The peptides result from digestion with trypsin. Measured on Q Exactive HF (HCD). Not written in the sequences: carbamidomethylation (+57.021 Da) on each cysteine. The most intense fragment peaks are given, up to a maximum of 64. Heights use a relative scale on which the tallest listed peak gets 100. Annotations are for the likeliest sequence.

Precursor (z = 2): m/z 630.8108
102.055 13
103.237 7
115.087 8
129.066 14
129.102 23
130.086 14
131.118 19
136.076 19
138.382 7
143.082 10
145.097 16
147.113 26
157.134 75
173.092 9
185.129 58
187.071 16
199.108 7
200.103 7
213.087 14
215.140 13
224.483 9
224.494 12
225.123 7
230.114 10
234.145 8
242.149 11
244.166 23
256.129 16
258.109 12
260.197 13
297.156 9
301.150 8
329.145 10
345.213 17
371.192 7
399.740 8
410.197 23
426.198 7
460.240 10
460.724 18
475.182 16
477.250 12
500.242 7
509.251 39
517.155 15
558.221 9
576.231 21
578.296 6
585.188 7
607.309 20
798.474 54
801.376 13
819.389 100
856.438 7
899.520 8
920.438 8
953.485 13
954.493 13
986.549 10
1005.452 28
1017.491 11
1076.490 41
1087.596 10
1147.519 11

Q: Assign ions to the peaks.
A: y1 +K 147.113 | y2 +P 244.166 | y3 +T 345.213 | y4 +D 460.240 | y5 +F 607.309 | y7 +PD 819.389 | y7²⁺ 410.197 | y9 +GE 1005.452 | y10 +A 1076.490 | y11 +A 1147.519 | b2 +LA 185.129 | b8 801.376 | y1-H2O 129.102 | y1-NH3 130.086 | a2 157.134 | internal AA-CO 115.087 | internal AG 129.066 | internal AA 143.082 | internal GE 187.071 | internal TP 199.108 | internal AAG 200.103 | internal PD 213.087 | internal AGE 258.109 | internal AAGE 329.145 | internal PDFD 475.182 | internal PDFDT 576.231 | imm. E 102.055

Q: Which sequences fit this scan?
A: LAAGEPDFDTPK (99%)

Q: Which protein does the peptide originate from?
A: Bifunctional aspartate aminotransferase and glutamate/aspartate-prephenate aminotransferase (PAT, Q9SIE1, Arabidopsis thaliana), residues 104 to 115 (other genes whose proteins hold it: 1).